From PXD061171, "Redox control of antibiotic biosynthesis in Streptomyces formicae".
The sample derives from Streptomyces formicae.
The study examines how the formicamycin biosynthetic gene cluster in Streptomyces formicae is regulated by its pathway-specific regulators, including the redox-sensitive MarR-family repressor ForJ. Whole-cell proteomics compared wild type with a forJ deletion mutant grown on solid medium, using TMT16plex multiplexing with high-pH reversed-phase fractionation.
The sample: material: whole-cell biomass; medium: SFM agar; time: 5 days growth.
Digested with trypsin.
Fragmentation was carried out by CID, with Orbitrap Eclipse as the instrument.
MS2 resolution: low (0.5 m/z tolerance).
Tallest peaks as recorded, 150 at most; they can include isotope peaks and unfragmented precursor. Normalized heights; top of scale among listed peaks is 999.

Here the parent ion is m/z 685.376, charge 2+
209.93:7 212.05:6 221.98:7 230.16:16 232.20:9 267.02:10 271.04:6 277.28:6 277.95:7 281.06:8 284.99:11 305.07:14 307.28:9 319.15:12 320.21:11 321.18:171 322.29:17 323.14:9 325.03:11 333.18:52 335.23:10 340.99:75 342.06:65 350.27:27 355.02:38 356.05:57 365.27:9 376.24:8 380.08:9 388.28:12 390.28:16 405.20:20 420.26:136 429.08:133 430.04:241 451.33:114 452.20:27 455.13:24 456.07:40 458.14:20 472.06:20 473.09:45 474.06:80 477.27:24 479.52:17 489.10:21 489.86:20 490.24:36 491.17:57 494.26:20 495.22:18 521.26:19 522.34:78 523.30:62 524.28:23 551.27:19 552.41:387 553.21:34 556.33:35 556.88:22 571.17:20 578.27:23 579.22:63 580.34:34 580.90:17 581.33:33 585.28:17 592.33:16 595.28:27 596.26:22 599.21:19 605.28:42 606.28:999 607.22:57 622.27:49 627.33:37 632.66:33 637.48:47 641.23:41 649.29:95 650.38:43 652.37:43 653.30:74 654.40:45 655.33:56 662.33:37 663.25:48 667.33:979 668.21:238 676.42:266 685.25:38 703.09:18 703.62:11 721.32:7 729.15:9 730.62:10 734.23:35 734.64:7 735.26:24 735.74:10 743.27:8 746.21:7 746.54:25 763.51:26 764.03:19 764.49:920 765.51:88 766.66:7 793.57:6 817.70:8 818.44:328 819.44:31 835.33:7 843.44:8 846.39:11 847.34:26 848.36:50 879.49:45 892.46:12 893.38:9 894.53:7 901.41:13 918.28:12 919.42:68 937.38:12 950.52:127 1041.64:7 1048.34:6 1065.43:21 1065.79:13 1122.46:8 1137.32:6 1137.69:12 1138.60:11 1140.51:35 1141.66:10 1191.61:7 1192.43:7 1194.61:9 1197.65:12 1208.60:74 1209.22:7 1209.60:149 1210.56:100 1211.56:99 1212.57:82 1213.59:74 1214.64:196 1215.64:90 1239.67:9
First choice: (tmtpro)-DADPDTK(tmtpro) 99%
PTMs: a TMTpro tag on the N-terminus and a TMTpro tag on K7
Bond coverage: 6 of 6
Source protein: Inositol-1-phosphate synthase (KY5_4044, A0A291QBR0)
Residues: 27-33
Observed mass: 1368.737 Da
Matched peaks: 606.28 b3 | 667.33 y3 | 764.49 y4 | 552.41 y2 | 818.44 b5 | 676.42 precursor-H2O++ | 668.21 y3 iso1 | 420.26 b1 | 950.52 y6 | 451.33 y1 | 765.51 y4 iso1 | 919.42 b6 | 607.22 b3 iso1 | 879.49 y5 | 553.21 y2 iso1 | 819.44 b5 iso1 | 452.20 y1 iso1 | 746.54 y4-H2O | 578.27 a3